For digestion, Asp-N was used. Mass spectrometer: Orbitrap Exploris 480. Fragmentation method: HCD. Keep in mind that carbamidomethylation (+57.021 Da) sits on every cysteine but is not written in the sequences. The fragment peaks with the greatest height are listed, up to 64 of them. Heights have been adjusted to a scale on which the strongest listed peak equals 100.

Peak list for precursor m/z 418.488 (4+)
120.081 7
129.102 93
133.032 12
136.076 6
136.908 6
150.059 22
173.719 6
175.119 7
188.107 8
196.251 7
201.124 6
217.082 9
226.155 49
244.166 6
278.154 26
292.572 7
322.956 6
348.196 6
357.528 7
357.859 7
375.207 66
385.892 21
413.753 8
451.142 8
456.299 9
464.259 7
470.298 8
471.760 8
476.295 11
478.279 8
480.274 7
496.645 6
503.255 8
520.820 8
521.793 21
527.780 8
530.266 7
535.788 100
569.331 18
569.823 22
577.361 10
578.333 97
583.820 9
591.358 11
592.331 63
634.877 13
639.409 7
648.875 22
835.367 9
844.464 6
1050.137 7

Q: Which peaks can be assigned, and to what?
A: 150.06: y1, 278.15: y2, 375.21: y3, 188.11: y3^2, 476.30: y12^3, 471.76: b8^2, 535.79: b9^2, 357.53: b9^3, 592.33: b10^2, 648.88: b11^2, 583.82: b10-NH3^2, 217.08: a2, 357.86: b9^3 isotope

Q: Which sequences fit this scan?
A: DESKRRLGQLLPKM
P(correct): 99%
Other candidates: none close